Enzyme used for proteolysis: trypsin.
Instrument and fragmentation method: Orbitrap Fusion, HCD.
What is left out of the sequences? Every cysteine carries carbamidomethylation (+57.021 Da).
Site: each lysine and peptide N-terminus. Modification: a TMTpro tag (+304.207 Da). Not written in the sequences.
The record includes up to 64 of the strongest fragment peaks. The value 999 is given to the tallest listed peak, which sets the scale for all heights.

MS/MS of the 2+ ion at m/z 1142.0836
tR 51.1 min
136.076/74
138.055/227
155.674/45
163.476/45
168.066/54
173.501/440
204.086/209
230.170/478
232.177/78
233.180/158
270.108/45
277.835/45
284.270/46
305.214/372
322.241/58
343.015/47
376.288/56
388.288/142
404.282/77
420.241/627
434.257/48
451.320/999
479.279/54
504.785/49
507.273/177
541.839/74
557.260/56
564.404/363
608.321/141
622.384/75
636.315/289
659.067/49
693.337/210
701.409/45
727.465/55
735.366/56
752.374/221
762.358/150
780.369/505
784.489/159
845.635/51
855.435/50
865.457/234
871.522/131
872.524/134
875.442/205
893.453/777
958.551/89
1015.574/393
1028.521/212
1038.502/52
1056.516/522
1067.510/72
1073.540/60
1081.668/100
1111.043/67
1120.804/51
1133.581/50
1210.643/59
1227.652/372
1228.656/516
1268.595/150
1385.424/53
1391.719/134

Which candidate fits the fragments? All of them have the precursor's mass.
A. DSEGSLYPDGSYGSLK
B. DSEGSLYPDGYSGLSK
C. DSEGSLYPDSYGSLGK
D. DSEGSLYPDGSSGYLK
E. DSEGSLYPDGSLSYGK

Final answer: D, DSEGSLYPDGSSGYLK.

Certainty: firm
Peak assignments: y1 451.320; y2 564.404; y3 727.465; y4 784.489; y5 871.522; y6 958.551; y7 1015.574; y9 1227.652; b1 420.241; b2 507.273; b3 636.315; b4 693.337; b5 780.369; b6 893.453; b7 1056.516; b9 1268.595; b5-H2O 762.358; b6-H2O 875.442; b7-H2O 1038.502; a2 479.279; a3 608.321; a5 752.374; a6 865.457; a7 1028.521; precursor-NH3++ 1133.581; int(PDG) 270.108; Imm-Y 136.076; intact tag 305.214; y5 isotope 872.524; y9 isotope 1228.656